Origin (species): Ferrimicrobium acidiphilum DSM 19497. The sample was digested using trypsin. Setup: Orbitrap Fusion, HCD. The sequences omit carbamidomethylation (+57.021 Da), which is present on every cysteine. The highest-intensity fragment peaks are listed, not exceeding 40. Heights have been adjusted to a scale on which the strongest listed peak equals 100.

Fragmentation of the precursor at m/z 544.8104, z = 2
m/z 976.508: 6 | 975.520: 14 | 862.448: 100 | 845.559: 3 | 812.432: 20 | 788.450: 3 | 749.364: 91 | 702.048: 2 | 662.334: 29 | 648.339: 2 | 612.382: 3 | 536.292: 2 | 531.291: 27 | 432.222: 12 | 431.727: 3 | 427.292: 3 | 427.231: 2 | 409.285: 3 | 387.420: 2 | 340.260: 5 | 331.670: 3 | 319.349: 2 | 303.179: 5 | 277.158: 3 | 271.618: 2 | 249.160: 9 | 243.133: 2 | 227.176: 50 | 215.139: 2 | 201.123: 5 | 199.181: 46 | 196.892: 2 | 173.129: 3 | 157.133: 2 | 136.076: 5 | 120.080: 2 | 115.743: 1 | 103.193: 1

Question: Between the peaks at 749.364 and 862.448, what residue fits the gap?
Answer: Spacing 113.084 -> leucine or isoleucine (L/I), residue mass 113.084.

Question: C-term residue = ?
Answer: Arginine [R].

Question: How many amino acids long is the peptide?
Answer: It contains 10 residues.

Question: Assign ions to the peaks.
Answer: 303.179 y3 +AGR, 432.222 y4 +E, 531.291 y5 +V, 662.334 y6 +M, 331.670 y6(2+), 749.364 y7 +S, 862.448 y8 +I, 431.727 y8(2+), 975.520 y9 +L, 227.176 b2 +LL, 340.260 b3 +I, 427.292 b4 +S, 409.285 b4-18, 199.181 a2, 536.292 parent-17(2+), 173.129 int. IS-28, 201.123 int. IS

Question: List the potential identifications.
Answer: LLISMVEAGR (firm)

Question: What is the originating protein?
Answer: 3-hydroxybutyryl-CoA dehydrogenase (fadB23, A0A0D8FX34), residues 246 to 255.

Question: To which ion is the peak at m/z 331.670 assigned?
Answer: The peak at m/z 331.670 is assigned to y6(2+), which represents the last 6 residues (MVEAGR), charge 2+.

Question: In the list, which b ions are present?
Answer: b2, b3 and b4.

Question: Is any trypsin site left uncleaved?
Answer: No, none.